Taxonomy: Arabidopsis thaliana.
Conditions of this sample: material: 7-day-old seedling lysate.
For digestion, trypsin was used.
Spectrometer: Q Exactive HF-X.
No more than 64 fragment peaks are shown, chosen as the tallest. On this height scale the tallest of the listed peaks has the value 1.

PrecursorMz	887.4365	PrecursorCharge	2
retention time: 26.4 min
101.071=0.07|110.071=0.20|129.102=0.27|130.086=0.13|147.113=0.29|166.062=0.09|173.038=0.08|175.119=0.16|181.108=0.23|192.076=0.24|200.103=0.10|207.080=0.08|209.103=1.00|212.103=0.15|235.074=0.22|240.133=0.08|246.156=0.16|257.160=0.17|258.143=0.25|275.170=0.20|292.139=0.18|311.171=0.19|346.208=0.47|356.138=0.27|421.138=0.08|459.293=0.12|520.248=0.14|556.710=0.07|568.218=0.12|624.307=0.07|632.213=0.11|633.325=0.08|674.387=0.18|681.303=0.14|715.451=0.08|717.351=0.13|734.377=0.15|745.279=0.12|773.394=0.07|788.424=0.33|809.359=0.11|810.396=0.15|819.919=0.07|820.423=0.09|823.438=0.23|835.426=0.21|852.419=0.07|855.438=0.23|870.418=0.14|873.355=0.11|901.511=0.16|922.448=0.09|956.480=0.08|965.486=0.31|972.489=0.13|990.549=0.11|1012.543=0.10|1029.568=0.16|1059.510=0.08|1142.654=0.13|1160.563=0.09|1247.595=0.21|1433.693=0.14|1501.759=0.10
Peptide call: AHM[Oxidation]M[Oxidation]EIQINGGTIAQK [firm, 99%]
Modified residues: oxidation on M3 and oxidation on M4 | Chemical formula: C73H124N22O25S2 | Precursor error: +2.0 ppm | Share of listed intensity explained: 57% | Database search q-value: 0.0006 | Residues the ladder does not order: A1-H2, M4-E5, G10-T12
Labelled peaks:
* 101.071 = imm. Q
* 110.071 = imm. H
* 129.102 = y1-H2O
* 130.086 = y1-NH3
* 147.113 = y1
* 181.108 = a2
* 200.103 = int(AQ)
* 209.103 = b2
* 257.160 = y2-H2O
* 258.143 = y2-NH3
* 275.170 = y2
* 292.139 = b3-CH4SO
* 346.208 = y3
* 356.138 = b3
* 459.293 = y4
* 568.218 = b5-CH4SO
* 632.213 = b5
* 674.387 = y7
* 681.303 = b6-CH4SO
* 788.424 = y8
* 809.359 = b7-CH4SO
* 855.438 = p-CH4SO++
* 873.355 = b7
* 901.511 = y9
* 922.448 = b8-CH4SO
* 1012.543 = y10-NH3
* 1029.568 = y10
* 1142.654 = y11
* 1501.759 = y14-CH4SO